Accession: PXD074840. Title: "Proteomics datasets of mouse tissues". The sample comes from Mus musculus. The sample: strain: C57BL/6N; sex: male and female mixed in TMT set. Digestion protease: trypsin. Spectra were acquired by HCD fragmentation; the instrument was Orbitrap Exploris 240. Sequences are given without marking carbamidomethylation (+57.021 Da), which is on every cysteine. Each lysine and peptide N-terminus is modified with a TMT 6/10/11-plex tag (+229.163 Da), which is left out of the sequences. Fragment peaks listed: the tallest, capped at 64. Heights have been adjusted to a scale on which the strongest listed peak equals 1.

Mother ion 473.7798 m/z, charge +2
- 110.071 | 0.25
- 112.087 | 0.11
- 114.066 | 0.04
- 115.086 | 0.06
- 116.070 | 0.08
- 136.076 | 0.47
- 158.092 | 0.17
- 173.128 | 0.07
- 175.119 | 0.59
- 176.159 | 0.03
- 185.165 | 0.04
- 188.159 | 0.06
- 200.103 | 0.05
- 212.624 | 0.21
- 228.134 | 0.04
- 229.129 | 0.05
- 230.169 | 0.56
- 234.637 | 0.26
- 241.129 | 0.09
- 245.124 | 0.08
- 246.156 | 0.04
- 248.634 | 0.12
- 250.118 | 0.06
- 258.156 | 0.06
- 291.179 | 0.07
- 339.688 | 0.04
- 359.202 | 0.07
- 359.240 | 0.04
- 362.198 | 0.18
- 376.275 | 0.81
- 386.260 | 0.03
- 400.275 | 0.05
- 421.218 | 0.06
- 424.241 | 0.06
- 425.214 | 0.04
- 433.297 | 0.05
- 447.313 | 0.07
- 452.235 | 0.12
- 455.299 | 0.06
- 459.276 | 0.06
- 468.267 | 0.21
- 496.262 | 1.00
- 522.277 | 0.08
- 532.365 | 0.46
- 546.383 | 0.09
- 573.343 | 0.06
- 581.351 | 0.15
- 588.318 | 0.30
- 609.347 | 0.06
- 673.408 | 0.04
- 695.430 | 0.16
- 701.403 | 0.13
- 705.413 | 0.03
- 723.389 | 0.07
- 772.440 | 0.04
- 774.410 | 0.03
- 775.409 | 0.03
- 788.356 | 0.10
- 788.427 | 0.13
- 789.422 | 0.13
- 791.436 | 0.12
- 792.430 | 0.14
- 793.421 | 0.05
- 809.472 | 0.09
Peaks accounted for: 175.12 y(1); 246.16 y(2); 359.24 y(3); 459.28 b(3); 588.32 b(4); 701.40 b(5); 772.44 b(6); 158.09 y(1)-17; 229.13 y(2)-17; 673.41 a(5); 112.09 imm. R-17; 230.17 tag ion
Match: GTAELAR
Confidence: 0.85
Modifications: only the fixed ones | Chemical formula: C37[13C]4H72N11[15N]O13 | Theoretical neutral mass: 945.5446 Da | Precursor mass error: +0.4 ppm | Bond coverage: 4 of 6 | Residues whose order the peaks leave open: G1-A3